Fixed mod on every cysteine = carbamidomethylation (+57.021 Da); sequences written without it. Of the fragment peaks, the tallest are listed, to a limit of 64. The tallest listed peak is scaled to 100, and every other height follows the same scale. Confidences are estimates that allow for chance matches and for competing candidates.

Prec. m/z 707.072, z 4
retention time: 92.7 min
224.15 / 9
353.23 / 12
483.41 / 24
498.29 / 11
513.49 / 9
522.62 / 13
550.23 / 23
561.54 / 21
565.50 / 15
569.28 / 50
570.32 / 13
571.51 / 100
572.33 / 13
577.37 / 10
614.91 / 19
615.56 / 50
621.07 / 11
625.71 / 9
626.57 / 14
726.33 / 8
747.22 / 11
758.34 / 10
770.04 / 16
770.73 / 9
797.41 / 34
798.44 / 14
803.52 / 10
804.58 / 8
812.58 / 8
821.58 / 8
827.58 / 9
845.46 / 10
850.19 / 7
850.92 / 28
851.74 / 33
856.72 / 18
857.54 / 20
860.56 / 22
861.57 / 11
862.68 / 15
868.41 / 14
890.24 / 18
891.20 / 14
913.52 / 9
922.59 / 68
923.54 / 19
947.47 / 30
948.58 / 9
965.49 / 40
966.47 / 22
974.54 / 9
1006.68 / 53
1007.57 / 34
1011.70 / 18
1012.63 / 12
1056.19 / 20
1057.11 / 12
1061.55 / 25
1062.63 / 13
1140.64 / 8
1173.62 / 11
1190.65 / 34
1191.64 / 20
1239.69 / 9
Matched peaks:
483.41 → y9++
498.29 → y4+
569.28 → y5+
570.32 → y5+ isotope
770.04 → y19+++
797.41 → y7+
798.44 → y7+ isotope
812.58 → y20+++
850.19 → y8-H2O+
850.92 → y21+++
857.54 → b13++
868.41 → y8+
965.49 → y9+
966.47 → y9+ isotope
1011.70 → y17++
Shortlist: {"QM[Oxidation]DQWVELNRHEMM[Oxidation]PAVEASTYK": 0.70, "QM[Oxidation]DQWVELNRHEM[Oxidation]MPAVEASTYK": 0.25}
Source protein: Uncharacterized protein (B9G79_08850, A0A1Z3NDB6)
Species: Bdellovibrio bacteriovorus

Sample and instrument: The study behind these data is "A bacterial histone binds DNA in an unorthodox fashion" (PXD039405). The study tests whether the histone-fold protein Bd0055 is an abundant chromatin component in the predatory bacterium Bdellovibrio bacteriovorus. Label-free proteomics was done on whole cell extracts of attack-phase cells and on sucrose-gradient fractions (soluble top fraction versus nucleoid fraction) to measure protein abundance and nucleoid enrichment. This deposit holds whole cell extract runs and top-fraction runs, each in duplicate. Conditions of this sample: organism: Bdellovibrio bacteriovorus; material: cells; extract: sucrose gradient top fraction (soluble cytosolic proteins); method: LTQ Orbitrap Velos, CID, 120 min stepped gradient. Cleaved with trypsin. MS/MS fragmentation: CID. Fragment m/z values are accurate only to about 0.5.